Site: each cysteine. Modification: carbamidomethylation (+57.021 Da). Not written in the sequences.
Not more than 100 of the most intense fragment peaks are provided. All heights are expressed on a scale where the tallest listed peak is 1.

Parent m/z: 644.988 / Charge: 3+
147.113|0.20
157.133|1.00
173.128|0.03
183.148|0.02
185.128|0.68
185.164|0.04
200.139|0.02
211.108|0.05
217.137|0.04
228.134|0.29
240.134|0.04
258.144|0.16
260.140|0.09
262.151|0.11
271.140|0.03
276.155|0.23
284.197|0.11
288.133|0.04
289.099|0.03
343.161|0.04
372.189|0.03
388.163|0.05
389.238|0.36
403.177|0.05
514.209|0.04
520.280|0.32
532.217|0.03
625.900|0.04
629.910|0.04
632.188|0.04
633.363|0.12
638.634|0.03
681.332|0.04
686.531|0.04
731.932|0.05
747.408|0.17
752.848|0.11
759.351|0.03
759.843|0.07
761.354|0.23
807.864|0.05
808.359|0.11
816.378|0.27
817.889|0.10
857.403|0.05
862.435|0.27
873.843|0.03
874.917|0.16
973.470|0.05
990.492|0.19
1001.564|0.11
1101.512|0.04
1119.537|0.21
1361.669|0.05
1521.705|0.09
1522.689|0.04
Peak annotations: a2+ = 157.133 | b2+ = 185.128 | y3+ = 389.238 | y4+ = 520.280 | int VQ = 228.134 | y12-H2O++ = 816.378 | y7+ = 862.435 | y2+ = 276.155 | y11++ = 761.354 | y9+ = 1119.537 | y1+ = 147.113 | y8+ = 990.492 | y6+ = 747.408 | y2-H2O+ = 258.144 | y13++ = 874.917 | y5+ = 633.363 | y11-NH3++ = 752.848 | b3+ = 284.197 | y11+ = 1521.705 | int CK[+114.0429] = 403.177 | y10+ = 1361.669 | y8-NH3+ = 973.470 | int VQC = 388.163 | y10++ = 681.332 | int DNL = 343.161 | int CK[+114.0429]E-H2O = 514.209 | y9-H2O+ = 1101.512 | int CK[+114.0429]E = 532.217 | int K[+114.0429]E = 372.189 | int VQ-CO = 200.139
Suggested sequence: ALVQCK[+114.0429]EQDNLMLEK
Confidence: confident
Mods: a diglycine remnant of ubiquitin on K6
Calculated monoisotopic mass: 1931.9445 Da
Intensity explained: 81%
Cleavages seen: 13 of 14
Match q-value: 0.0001
Source protein: Zinc finger SWIM domain-containing protein 8 (Zswim8, Q3UHH1)
Residues: 1383-1397
Measured neutral mass: 1931.942 Da

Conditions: The biological source of the sample is Mus musculus. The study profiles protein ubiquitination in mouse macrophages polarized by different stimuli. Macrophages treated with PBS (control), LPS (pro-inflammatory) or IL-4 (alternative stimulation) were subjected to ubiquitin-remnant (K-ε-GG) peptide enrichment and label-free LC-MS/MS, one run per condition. For digestion, trypsin was used. Precursors were fragmented using HCD; instrument: Q Exactive.